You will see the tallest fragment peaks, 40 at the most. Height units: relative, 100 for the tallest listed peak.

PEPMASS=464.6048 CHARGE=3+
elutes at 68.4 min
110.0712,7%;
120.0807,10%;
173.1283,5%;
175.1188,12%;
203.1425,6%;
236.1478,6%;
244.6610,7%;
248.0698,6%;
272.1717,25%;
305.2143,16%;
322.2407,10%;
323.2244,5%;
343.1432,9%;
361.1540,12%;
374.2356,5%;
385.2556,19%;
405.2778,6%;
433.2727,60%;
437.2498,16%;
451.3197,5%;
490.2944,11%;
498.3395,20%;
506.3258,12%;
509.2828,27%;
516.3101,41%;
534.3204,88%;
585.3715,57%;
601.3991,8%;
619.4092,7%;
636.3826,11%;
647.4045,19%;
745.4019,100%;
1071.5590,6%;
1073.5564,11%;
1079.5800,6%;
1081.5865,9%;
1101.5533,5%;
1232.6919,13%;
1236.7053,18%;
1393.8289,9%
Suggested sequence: [+304.2071]-QTLC[+57.0215]SLLPR, probability 99%
Chemical formula: C54[13C]7H107N15[15N]2O17S; Mass error: -0.1 ppm; Share of listed intensity explained: 70%; Backbone bonds with an ion: 8 of 8; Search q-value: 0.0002; Source protein: Phosphorylase b kinase regulatory subunit (Phkb, Q5RKH5); Species: Rattus norvegicus; Neutral mass: 1390.793 Da
Assigned peaks: 175.1188 y1, 272.1717 y2, 385.2556 y3, 498.3395 y4, 585.3715 y5, 745.4019 y6, 433.2727 b1, 534.3204 b2, 647.4045 b3, 516.3101 b2-H2O, 405.2778 a1, 506.3258 a2, 619.4092 a3, 248.0698 int(C[+57.0215]S), 343.1432 int(LC[+57.0215]S-H2O), 361.1540 int(LC[+57.0215]S), 305.2143 cleaved tag

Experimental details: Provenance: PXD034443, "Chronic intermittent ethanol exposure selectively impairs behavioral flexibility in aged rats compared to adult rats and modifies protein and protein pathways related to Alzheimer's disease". The biological source of the sample is Rattus norvegicus. Recorded for this sample: material: hippocampus; time: aged (70 weeks old at start); tmt mix: ethanol gavage and water gavage rats; fraction: 14. The enzyme used for digestion was trypsin. Spectrometer: Q Exactive HF.